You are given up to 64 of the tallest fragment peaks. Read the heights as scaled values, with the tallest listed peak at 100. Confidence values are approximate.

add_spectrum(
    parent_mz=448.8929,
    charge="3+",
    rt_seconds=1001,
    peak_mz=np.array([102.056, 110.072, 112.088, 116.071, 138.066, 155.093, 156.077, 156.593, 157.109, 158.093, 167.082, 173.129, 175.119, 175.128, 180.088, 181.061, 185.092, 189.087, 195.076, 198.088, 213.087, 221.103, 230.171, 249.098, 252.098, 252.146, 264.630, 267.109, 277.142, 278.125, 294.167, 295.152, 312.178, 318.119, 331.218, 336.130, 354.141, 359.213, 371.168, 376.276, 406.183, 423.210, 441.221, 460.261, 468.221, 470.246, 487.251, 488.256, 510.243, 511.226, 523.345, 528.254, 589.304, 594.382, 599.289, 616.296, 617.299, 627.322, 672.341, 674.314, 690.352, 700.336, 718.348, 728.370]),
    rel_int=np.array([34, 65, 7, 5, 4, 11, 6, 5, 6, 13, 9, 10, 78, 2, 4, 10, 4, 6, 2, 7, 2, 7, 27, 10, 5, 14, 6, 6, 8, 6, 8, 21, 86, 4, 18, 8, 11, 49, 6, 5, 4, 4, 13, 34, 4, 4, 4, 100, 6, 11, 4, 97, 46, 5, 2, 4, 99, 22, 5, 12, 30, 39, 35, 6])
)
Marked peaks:
- 175.119: y1 +R
- 312.178: y2 +H
- 156.593: y2(2+)
- 441.221: y3 +E
- 528.254: y4 +S
- 264.630: y4(2+)
- 627.322: y5 +V
- 728.370: y6 +T
- 359.213: b1 +(+229.16)-E
- 488.256: b2 +E
- 617.299: b3 +E
- 718.348: b4 +T
- 157.109: y1-H2O
- 158.093: y1-NH3
- 294.167: y2-H2O
- 295.152: y2-NH3
- 423.210: y3-H2O
- 510.243: y4-H2O
- 511.226: y4-NH3
- 470.246: b2-H2O
- 599.289: b3-H2O
- 700.336: b4-H2O
- 331.218: a1
- 460.261: a2
- 589.304: a3
- 690.352: a4
- 249.098: internal-EH-H2O
- 267.109: internal-EH
- 336.130: internal-SEH-H2O
- 354.141: internal-SEH
- 102.056: imm. E
- 110.072: imm. H
- 112.088: imm. R-NH3
- 230.171: cleaved tag
Peptide call: (+229.16)-EEETVSEHR
Certainty: 99%
Modifications: a TMT 6/10/11-plex tag on the N-terminus | Calculated mass: 1343.6520 Da | Protein match: Titin (Ttn, A2ASS6) | Location: 10606-10614 | Organism: Mus musculus | Order not shown by the fragments: none

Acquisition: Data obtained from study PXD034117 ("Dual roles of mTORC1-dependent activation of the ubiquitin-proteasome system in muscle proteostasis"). The biological source of the sample is Mus musculus. Recorded for this sample: material: skeletal muscle. Digestion: trypsin. MS used: Q Exactive HF.